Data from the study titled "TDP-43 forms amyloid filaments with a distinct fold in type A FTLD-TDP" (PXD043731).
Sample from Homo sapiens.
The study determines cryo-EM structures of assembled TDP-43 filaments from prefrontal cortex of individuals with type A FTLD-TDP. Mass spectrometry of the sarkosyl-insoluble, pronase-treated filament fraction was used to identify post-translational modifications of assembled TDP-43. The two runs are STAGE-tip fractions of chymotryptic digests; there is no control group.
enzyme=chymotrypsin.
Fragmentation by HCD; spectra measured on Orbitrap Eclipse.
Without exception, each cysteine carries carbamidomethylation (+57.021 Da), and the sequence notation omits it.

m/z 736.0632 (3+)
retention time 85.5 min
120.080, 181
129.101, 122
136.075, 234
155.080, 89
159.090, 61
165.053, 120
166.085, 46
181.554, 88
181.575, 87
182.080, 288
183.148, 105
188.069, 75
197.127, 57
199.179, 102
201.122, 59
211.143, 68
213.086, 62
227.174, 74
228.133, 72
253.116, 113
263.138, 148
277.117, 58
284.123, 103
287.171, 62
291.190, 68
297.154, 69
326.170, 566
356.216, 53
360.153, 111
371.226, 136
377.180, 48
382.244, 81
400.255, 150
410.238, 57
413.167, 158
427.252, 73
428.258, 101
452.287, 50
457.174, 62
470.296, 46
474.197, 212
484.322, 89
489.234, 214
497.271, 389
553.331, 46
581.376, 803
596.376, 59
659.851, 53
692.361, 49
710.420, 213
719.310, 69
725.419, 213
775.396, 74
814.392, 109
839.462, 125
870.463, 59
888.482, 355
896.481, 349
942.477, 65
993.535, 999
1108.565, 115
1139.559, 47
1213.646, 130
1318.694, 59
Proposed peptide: TGKLPVEYPLDPGEEPPIVR, 0.99
Elemental formula: C101H160N24O31
Calculated monoisotopic mass: 2205.1681 Da
Error: -0.2 ppm
Backbone bonds with an ion: 12 of 19
Protein match: FERM domain-containing protein 4A (FRMD4A, Q9P2Q2)
Observed mass: 2205.168 Da
Residues the ladder does not order: T1-K3, P5-V6, P9-L10, P17-R20
Peak annotations:
120.080, 181 <?>
129.101, 122 <?>
136.075, 234 <immonium Y>
155.080, 89 <int PG>
159.090, 61 <?>
165.053, 120 <?>
166.085, 46 <?>
181.554, 88 <?>
181.575, 87 <?>
182.080, 288 <?>
183.148, 105 <int LP-CO>
188.069, 75 <?>
197.127, 57 <int PV>
199.179, 102 <?>
201.122, 59 <?>
211.143, 68 <int LP>
213.086, 62 <int DP>
227.174, 74 <?>
228.133, 72 <?>
253.116, 113 <?>
263.138, 148 <?>
277.117, 58 <?>
284.123, 103 <int PGE>
287.171, 62 <b3>
291.190, 68 <y5 2+>
297.154, 69 <?>
326.170, 566 <int PVE>
356.216, 53 <?>
360.153, 111 <?>
371.226, 136 <?>
377.180, 48 <?>
382.244, 81 <b4-H2O>
400.255, 150 <b4>
410.238, 57 <?>
413.167, 158 <int PGEE>
427.252, 73 <?>
428.258, 101 <?>
452.287, 50 <?>
457.174, 62 <?>
470.296, 46 <?>
474.197, 212 <?>
484.322, 89 <y4>
489.234, 214 <int PVEY>
497.271, 389 <y9 2+>
553.331, 46 <?>
581.376, 803 <y5>
596.376, 59 <b6>
659.851, 53 <y12 2+>
692.361, 49 <?>
710.420, 213 <y6>
719.310, 69 <?>
725.419, 213 <b7>
775.396, 74 <?>
814.392, 109 <?>
839.462, 125 <y7>
870.463, 59 <b8-H2O>
888.482, 355 <b8>
896.481, 349 <y8>
942.477, 65 <?>
993.535, 999 <y9>
1108.565, 115 <y10>
1139.559, 47 <?>
1213.646, 130 <b11>
1318.694, 59 <y12>